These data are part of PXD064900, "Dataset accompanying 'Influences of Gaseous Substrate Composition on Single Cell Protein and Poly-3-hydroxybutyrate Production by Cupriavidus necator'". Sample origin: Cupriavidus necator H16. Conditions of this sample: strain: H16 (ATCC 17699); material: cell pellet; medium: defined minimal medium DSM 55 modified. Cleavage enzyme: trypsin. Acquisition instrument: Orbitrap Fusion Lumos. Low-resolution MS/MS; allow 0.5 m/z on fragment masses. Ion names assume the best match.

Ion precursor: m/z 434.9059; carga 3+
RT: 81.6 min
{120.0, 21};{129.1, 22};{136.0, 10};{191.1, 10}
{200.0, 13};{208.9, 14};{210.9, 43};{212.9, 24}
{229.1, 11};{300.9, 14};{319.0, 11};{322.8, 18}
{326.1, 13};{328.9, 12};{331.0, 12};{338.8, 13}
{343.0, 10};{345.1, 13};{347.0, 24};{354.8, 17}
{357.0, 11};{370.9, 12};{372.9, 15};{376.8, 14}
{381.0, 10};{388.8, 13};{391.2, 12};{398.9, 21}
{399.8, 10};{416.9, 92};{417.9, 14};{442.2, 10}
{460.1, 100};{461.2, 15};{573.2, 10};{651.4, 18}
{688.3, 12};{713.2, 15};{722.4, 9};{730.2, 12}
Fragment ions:
mz,ion
191.1,y2
200.0,b2
345.1,y6++
347.0,y3
442.2,y4-H2O
460.1,y4
461.2,y4 13C
573.2,y5
688.3,y6
730.2,b7
Peptide: AKTSLNDLLRGD
ID confidence: 0.99
Also possible: none
Precursor mass error: +1.5 ppm
Matched intensity: 29%
Protein match: 2,3,4,5-tetrahydropyridine-2,6-dicarboxylate N-succinyltransferase (dapD, Q0KA05)
Protein's organism: Cupriavidus necator